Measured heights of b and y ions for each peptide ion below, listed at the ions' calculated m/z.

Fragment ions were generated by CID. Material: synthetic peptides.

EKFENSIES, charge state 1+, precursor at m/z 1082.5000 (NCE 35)
405.213 <9> [b3]
534.256 <11> [b4]
549.251 <2> [y5]
648.299 <13> [b5]
678.294 <3> [y6]
735.331 <9> [b6]
825.362 <11> [y7]
848.415 <68> [b7]
953.457 <12> [y8]
977.457 <100> [b8]

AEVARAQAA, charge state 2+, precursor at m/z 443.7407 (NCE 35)
161.092 <24> [y2]
201.087 <53> [b2]
289.151 <4> [y3]
300.155 <23> [b3]
343.701 <51> [y7++]
360.188 <8> [y4]
363.698 <19> [b7++]
371.193 <8> [b4]
399.217 <100> [b8++]
408.222 <13> [y8++]
516.289 <13> [y5]
527.294 <12> [b5]
587.326 <48> [y6]
598.331 <8> [b6]
686.394 <83> [y7]
726.389 <61> [b7]
797.426 <2> [b8]

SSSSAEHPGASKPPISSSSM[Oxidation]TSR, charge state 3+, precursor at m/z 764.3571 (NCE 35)
429.685 <2> [y8++]
534.753 <4> [y10++]
549.215 <1> [b6]
583.280 <100> [y11++]
597.266 <4> [y5]
612.286 <6> [b13++]
647.327 <1> [y12++]
684.298 <2> [y6]
686.274 <38> [b7]
690.843 <5> [y13++]
717.355 <10> [b15++]
726.362 <4> [y14++]
754.872 <17> [y15++]
771.330 <14> [y7]
783.327 <1> [b8]
803.399 <91> [y16++]
804.387 <16> [b17++]
840.348 <4> [b9]
847.903 <1> [b18++]
858.362 <15> [y8]
871.928 <21> [y17++]
891.419 <1> [b19++]
911.385 <8> [b10]
936.449 <7> [y18++]
964.936 <2> [b20++]
971.446 <5> [y9]
971.968 <10> [y19++]
998.417 <5> [b11]
1015.460 <7> [b21++]
1058.976 <5> [b22++]
1068.499 <12> [y10]
1102.516 <4> [y22++]
1126.512 <45> [b12]
1165.552 <21> [y11]

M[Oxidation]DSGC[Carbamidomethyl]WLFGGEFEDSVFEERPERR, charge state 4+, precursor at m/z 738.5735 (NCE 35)
263.070 <4> [b2]
279.161 <1> [y4++]
331.220 <2> [y2]
350.102 <2> [b3]
357.212 <3> [y5++]
373.528 <1> [y8+++]
406.551 <2> [y9+++]
421.733 <4> [y6++]
435.562 <2> [y10+++]
460.263 <3> [y3]
473.904 <1> [y11+++]
486.254 <3> [y7++]
516.918 <3> [y12+++]
557.315 <2> [y4]
559.789 <6> [y8++]
565.941 <16> [y13+++]
567.154 <9> [b5]
608.955 <7> [y14+++]
609.323 <12> [y9++]
627.962 <8> [y15+++]
646.970 <38> [y16+++]
652.839 <14> [y10++]
695.992 <26> [y17+++]
710.352 <43> [y11++]
713.417 <4> [y5]
753.233 <16> [b6]
774.874 <29> [y12++]
795.713 <18> [y19+++]
842.459 <7> [y6]
848.408 <52> [y13++]
866.317 <31> [b7]
868.064 <39> [y21+++]
897.075 <40> [y22+++]
912.929 <11> [y14++]
926.392 <3> [b23+++]
935.417 <15> [y23+++]
941.440 <24> [y15++]
969.951 <100> [y16++]
971.502 <43> [y7]
1013.386 <8> [b8]
1043.485 <65> [y17++]
1070.407 <3> [b9]
1100.027 <3> [y18++]
1127.428 <2> [b10]
1193.067 <3> [y19++]
1256.471 <4> [b11]
1301.593 <1> [y21++]

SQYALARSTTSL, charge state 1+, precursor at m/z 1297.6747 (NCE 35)
379.161 <4> [b3]
450.198 <9> [b4]
508.261 <2> [y5]
563.282 <23> [b5]
634.320 <17> [b6]
664.362 <17> [y6]
735.400 <17> [y7]
790.421 <100> [b7]
848.484 <14> [y8]
877.453 <19> [b8]
919.521 <21> [y9]
978.500 <16> [b9]
1079.548 <18> [b10]
1082.584 <28> [y10]
1166.580 <82> [b11]
1210.643 <10> [y11]